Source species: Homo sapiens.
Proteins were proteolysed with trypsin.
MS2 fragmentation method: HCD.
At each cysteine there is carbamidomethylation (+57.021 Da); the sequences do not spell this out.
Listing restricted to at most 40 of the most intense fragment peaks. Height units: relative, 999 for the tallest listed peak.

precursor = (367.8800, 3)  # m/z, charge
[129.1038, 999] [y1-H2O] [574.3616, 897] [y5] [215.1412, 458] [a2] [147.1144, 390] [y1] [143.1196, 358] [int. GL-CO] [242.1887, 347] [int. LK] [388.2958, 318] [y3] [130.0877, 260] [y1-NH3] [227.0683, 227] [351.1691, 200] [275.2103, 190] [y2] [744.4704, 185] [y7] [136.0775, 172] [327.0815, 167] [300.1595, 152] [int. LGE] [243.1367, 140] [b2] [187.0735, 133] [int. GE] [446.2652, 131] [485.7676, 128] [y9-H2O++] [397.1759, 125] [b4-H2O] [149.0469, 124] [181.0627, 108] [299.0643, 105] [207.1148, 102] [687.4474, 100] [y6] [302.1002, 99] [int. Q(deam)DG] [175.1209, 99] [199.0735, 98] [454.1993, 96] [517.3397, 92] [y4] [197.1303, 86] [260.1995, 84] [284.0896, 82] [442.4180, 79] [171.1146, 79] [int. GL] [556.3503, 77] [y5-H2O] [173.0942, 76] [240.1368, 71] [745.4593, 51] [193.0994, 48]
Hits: {"IQ(deam)DGLGELKK": "almost certain"}
PTMs: deamidation on Q2
Calculated monoisotopic mass: 1100.6077 Da
Precursor mass error: +9.5 ppm
Share of listed intensity explained: 71%
Bond coverage: 8 of 9
Protein: Cullin-1 (CUL1, Q13616)
Residues: 329-338